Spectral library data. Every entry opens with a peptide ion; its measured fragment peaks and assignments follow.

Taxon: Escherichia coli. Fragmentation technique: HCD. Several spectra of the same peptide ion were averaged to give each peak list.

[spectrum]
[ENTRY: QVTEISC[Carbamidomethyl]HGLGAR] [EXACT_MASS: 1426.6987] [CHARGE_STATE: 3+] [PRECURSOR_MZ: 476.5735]
120.081 (214)
129.066 (120)
129.103 (464)
130.086 (210)
133.043 (167) = imm. C(cam)
136.076 (382)
138.091 (135)
143.118 (105)
147.113 (268)
149.045 (100)
155.118 (122)
158.093 (131) = y1-NH3+
173.129 (233)
175.119 (568) = y1+
182.129 (512)
183.113 (617)
183.150 (109)
186.124 (98)
197.129 (146)
200.140 (320) = a2+
203.103 (313)
204.134 (287)
210.124 (162) = b2-H2O+
213.087 (137)
215.139 (132)
225.043 (153)
228.135 (99) = b2+
231.097 (453)
233.128 (366)
239.096 (158)
258.144 (122)
261.124 (102)
286.150 (111) = y3-NH3+
295.102 (95)
299.061 (99)
302.522 (102)
303.177 (240) = y3+
305.675 (421) = y6++
312.155 (187) = b3-NH3+
317.218 (258)
318.682 (165)
324.101 (100)
377.113 (216)
385.691 (157) = y7++
416.262 (124) = y4+
427.246 (150)
429.206 (420) = y8++
440.216 (181) = b4-H2O+
470.570 (130) = p-H2O+++
473.283 (999) = y5+
485.748 (217) = y9++
499.298 (895)
540.176 (99)
541.266 (150) = y10-H2O++
600.793 (114) = y11++
610.344 (539) = y6+
636.358 (131)
637.231 (149)
693.326 (240)
770.371 (194) = y7+
856.388 (279)
857.402 (562) = y8+
929.467 (102)
970.493 (134) = y9+
Probability: 0.99

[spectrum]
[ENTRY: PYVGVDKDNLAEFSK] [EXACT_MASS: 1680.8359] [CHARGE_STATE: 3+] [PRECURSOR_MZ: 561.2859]
177.102 (20)
183.149 (85)
205.097 (33)
211.144 (107)
216.135 (16) = y2-H2O+
219.077 (18)
226.118 (15)
233.128 (194) = a2+
234.146 (35) = y2+
235.145 (36)
261.123 (113) = b2+
263.139 (12)
268.165 (60)
274.156 (13)
295.129 (72)
302.150 (136)
316.167 (13)
320.160 (16) = internal-YVG
352.150 (33)
360.192 (18) = b3+
381.213 (38) = y3+
387.239 (134)
415.234 (124)
431.192 (26)
433.245 (14)
449.203 (999)
464.260 (13)
510.255 (16) = y4+
516.279 (12) = b5+
526.272 (13) = y9++
526.779 (15) = y9++ M+1
544.274 (23)
581.293 (36) = y5+
583.786 (12) = y10++
584.292 (22)
633.822 (11)
653.323 (11) = y12-NH3++
661.835 (23) = y12++
662.833 (38)
694.367 (10) = y6+
695.377 (13)
702.866 (14) = y13-NH3++
711.370 (29) = y13++
711.869 (112)
793.401 (58)
808.414 (12) = y7+
809.420 (20)
923.447 (24) = y8+
924.451 (36)
925.442 (10)
1052.532 (11)
1166.559 (13) = y10+
1167.573 (26)
1323.661 (18)
Probability: 0.99

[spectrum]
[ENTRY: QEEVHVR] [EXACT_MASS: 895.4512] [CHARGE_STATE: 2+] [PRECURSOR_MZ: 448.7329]
101.071 (143) = a1+
102.055 (339) = imm. E
110.072 (652) = imm. H
112.087 (63) = imm. R-NH3
113.071 (51)
115.087 (48)
116.071 (52)
120.081 (37)
129.066 (99)
129.102 (427)
130.050 (37)
130.087 (113)
136.076 (63)
147.113 (228)
158.092 (111) = y1-NH3+
159.113 (153)
166.061 (49)
167.081 (103)
175.119 (894) = y1+
183.113 (81)
195.076 (204)
201.124 (65)
204.134 (63)
206.127 (440)
209.140 (112)
212.103 (400)
213.087 (199)
220.108 (36)
230.114 (140) = a2+
240.098 (222) = b2-H2O+
241.082 (307) = b2-NH3+
255.661 (124) = y4++
257.161 (81) = y2-NH3+
258.108 (59) = b2+
274.188 (527) = y2+
303.138 (65) = b5-H2O++
311.177 (124) = y5-H2O++
348.167 (70) = internal-EVH-H2O
351.214 (43)
352.114 (43)
366.178 (112) = internal-EVH
369.141 (151) = b3-H2O+
370.124 (122) = b3-NH3+
375.698 (52) = y6-H2O++
376.207 (50)
394.221 (170) = y3-NH3+
411.246 (999) = y3+
430.723 (91)
431.215 (120)
439.728 (736) = p-H2O++
440.223 (451) = p-NH3++
468.209 (111) = b4-H2O+
493.289 (48) = y4-NH3+
510.315 (470) = y4+
520.299 (38)
577.273 (52)
578.258 (46)
605.266 (86) = b5-H2O+
606.255 (65) = b5-NH3+
621.347 (112) = y5-H2O+
622.336 (68) = y5-NH3+
639.358 (653) = y5+
750.389 (47) = y6-H2O+
768.400 (226) = y6+
Probability: 0.99

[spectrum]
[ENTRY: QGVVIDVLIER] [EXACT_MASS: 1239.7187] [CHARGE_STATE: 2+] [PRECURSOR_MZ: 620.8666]
120.081 (644)
129.103 (508)
130.065 (130)
130.087 (115)
136.076 (999)
141.066 (82)
143.082 (70)
143.118 (133)
147.113 (192)
158.092 (145) = a2+
159.092 (485)
166.061 (122)
168.077 (240) = b2-H2O+
169.061 (71) = b2-NH3+
171.112 (113)
173.128 (69)
175.119 (651) = y1+
183.113 (81)
183.149 (99)
185.165 (130)
186.087 (311) = b2+
197.129 (98)
199.180 (149)
200.104 (77)
201.124 (156)
211.144 (107)
215.139 (101) = internal-IE-CO
216.098 (112)
228.135 (84)
240.134 (95)
242.150 (86)
243.134 (85) = internal-IE
247.108 (64)
249.160 (243)
251.150 (115)
256.166 (137) = internal-GVV
267.145 (180) = b3-H2O+
268.129 (192) = b3-NH3+
272.172 (148)
277.154 (96)
285.156 (488) = b3+
339.203 (236)
346.177 (71)
366.213 (153) = b4-H2O+
367.198 (203) = b4-NH3+
458.231 (80)
530.329 (186) = y4+
611.862 (508) = p-H2O++
629.398 (356) = y5+
651.309 (323)
744.427 (799) = y6+
802.428 (470)
830.359 (93)
857.512 (818) = y7+
956.580 (674) = y8+
964.507 (278)
988.492 (94)
989.496 (220)
1055.643 (166) = y9+
Probability: 0.99

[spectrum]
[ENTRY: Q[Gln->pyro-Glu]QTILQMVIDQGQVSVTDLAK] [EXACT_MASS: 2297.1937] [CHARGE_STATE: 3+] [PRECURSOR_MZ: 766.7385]
120.081 (522)
129.066 (161)
129.102 (406) = y1-H2O+
130.086 (143) = y1-NH3+
136.076 (555)
147.113 (223) = y1+
175.119 (307)
185.164 (180)
187.144 (222) = internal-TI-CO
201.123 (237) = y2-NH3+
203.121 (146) = internal-MV-CO
215.139 (238) = internal-TI
231.115 (177) = internal-MV
240.097 (316) = b2+
242.150 (489) = internal-LQ
244.092 (173) = internal-DQ
323.135 (544) = b3-H2O+
341.145 (999) = b3+
373.190 (204) = internal-LQM
408.224 (578) = y8-NH3++
426.234 (440) = a4+
436.219 (510) = b4-H2O+
454.229 (786) = b4+
547.308 (347) = y5+
567.312 (300) = b5+
733.408 (866) = y7+
826.413 (249) = b7+
832.476 (466) = y8+
1017.551 (313) = y10+
1260.637 (280) = y12+
Probability: 0.99